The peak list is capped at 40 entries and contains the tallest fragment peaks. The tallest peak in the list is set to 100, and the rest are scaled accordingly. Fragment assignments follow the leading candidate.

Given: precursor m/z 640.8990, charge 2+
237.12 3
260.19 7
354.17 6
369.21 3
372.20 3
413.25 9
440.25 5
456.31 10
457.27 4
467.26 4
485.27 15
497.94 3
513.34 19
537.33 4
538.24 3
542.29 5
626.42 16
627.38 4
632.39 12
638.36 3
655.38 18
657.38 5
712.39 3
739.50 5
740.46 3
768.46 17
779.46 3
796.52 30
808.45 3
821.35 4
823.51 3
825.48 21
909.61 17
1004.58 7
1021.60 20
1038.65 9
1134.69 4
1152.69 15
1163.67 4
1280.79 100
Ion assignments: {"y(2)": 260.19, "b(3)-H2O": 354.17, "b(8)^2": 413.25, "y(4)": 456.31, "b(4)-H2O": 467.26, "b(4)": 485.27, "y(5)": 513.34, "b(5)": 542.29, "y(6)": 626.42, "a(6)": 627.38, "p-NH3^2": 632.39, "b(6)": 655.38, "y(7)": 739.50, "a(7)": 740.46, "b(7)": 768.46, "y(8)": 796.52, "b(8)-NH3": 808.45, "b(8)": 825.48, "y(9)": 909.61, "b(10)-NH3": 1004.58, "b(10)": 1021.60, "y(10)": 1038.65, "b(11)": 1134.69, "y(11)": 1152.69, "p": 1280.79}
Potential peptides:
  KNELGILGPVIK - 99%
PTMs: none | Formula: C59H105N15O16 | Monoisotopic mass: 1279.7864 Da | Mass error: -2.3 ppm | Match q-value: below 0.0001 | Neutral mass: 1279.783 Da | Residues whose order the peaks leave open: P9-V10

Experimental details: The peptides result from digestion with trypsin. These spectra were measured on timsTOF Pro.